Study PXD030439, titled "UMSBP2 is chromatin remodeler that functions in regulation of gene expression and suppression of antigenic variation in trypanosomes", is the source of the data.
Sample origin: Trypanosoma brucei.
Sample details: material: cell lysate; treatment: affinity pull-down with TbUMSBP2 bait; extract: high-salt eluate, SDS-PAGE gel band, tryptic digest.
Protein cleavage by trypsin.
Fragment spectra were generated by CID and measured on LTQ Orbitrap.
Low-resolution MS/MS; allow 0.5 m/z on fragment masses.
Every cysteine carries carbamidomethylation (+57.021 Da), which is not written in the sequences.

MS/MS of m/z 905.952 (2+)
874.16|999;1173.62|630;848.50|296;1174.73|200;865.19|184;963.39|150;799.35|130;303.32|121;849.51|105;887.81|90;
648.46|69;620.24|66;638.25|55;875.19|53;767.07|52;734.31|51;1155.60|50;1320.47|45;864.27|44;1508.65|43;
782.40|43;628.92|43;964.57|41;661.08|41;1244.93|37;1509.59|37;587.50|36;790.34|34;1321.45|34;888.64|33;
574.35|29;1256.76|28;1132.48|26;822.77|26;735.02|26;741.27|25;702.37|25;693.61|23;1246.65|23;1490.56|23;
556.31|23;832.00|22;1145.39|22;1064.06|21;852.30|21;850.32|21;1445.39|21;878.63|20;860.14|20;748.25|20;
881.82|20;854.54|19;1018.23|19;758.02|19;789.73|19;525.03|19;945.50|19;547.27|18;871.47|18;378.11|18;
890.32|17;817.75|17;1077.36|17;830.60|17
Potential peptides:
  ITEFM[Oxidation]PLDTVTEDKR (0.99)
Modifications: oxidation on M5
Chemical formula: C78H127N19O28S
Source protein: Replication protein A subunit (Tb11.01.0870, Q384B5)
Protein positions: 427-441
Neutral mass: 1809.889 Da
Labelled peaks:
874.16|999 = none;1173.62|630 = y10;848.50|296 = y7 or b7;1174.73|200 = y10 isotope;865.19|184 = none;963.39|150 = y8 or b8;799.35|130 = y13^2+;303.32|121 = y2;849.51|105 = none;887.81|90 = none;
648.46|69 = y5;620.24|66 = b5-H2O;638.25|55 = b5;875.19|53 = none;767.07|52 = none;734.31|51 = y12^2+;1155.60|50 = y10-H2O;1320.47|45 = none;864.27|44 = none;1508.65|43 = b13;
782.40|43 = none;628.92|43 = none;964.57|41 = none;661.08|41 = y11^2+;1244.93|37 = none;1509.59|37 = b13 isotope;587.50|36 = y10^2+;790.34|34 = none;1321.45|34 = none;888.64|33 = none;
574.35|29 = none;1256.76|28 = none;1132.48|26 = none;822.77|26 = none;735.02|26 = none;741.27|25 = none;702.37|25 = none;693.61|23 = none;1246.65|23 = b11-H2O;1490.56|23 = b13-H2O;
556.31|23 = none;832.00|22 = none;1145.39|22 = none;1064.06|21 = none;852.30|21 = none;850.32|21 = none;1445.39|21 = none;878.63|20 = none;860.14|20 = none;748.25|20 = none;
881.82|20 = none;854.54|19 = none;1018.23|19 = none;758.02|19 = none;789.73|19 = none;525.03|19 = none;945.50|19 = none;547.27|18 = y4;871.47|18 = none;378.11|18 = none;
890.32|17 = none;817.75|17 = none;1077.36|17 = none;830.60|17 = none